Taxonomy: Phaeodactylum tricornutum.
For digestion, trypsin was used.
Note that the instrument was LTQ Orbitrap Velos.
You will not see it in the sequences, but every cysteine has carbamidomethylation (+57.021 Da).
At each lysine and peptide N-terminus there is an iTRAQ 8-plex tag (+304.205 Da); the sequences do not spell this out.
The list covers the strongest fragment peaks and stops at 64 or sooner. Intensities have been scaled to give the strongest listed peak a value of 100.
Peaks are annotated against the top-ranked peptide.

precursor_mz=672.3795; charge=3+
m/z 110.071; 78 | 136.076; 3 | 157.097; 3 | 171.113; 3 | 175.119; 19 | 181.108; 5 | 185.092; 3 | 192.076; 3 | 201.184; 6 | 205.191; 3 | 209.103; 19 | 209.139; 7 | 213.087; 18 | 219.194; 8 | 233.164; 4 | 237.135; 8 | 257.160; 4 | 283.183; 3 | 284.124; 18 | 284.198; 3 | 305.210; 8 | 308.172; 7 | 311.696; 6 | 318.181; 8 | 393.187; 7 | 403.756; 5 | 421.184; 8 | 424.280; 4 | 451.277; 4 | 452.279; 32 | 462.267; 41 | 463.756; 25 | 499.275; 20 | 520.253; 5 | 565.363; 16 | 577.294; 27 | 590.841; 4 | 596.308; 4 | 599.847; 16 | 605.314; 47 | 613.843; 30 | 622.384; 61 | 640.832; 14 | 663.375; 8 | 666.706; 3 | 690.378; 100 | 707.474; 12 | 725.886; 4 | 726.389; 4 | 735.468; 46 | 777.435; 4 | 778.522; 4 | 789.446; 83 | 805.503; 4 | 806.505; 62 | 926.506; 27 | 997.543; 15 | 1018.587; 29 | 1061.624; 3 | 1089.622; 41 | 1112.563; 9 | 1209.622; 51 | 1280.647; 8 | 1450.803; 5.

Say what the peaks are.
175.119 (y1 +R), 462.267 (y4 +STV), 577.294 (y5 +D), 690.378 (y6 +I), 789.446 (y7 +V), 926.506 (y8 +H), 463.756 (y8++), 997.543 (y9 +A), 499.275 (y9++), 1112.563 (y10 +D), 1209.622 (y11 +P), 605.314 (y11++), 1280.647 (y12 +A), 640.832 (y12++), 725.886 (y14++ +GL), 452.279 (b1 +F), 565.363 (b2 +L), 622.384 (b3 +G), 735.468 (b4 +L), 806.505 (b5 +A), 1018.587 (b7 +PD), 1089.622 (b8 +A), 613.843 (b9++ +H), 663.375 (b10++ +V), 777.435 (b12++ +ID), 257.160 (y2-NH3), 596.308 (y11-H2O++), 707.474 (a4), 1061.624 (a8), 666.706 (prec-NH3+++), 171.113 (int LG), 181.108 (int AH-CO), 185.092 (int PD-CO), 209.103 (int AH), 209.139 (int HV-CO), 213.087 (int PD), 237.135 (int HV), 284.124 (int APD), 284.198 (int LGL), 308.172 (int AHV), 421.184 (int PDAH), 520.253 (int PDAHV), 110.071 (imm. H), 305.210 (whole tag), 726.389 (y14++ isotope)

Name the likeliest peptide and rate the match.
1. FLGLAPDAHVIDSTVR | very strong

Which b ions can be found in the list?
b1, b2, b3, b4, b5, b7, b8, b9, b10 and b12.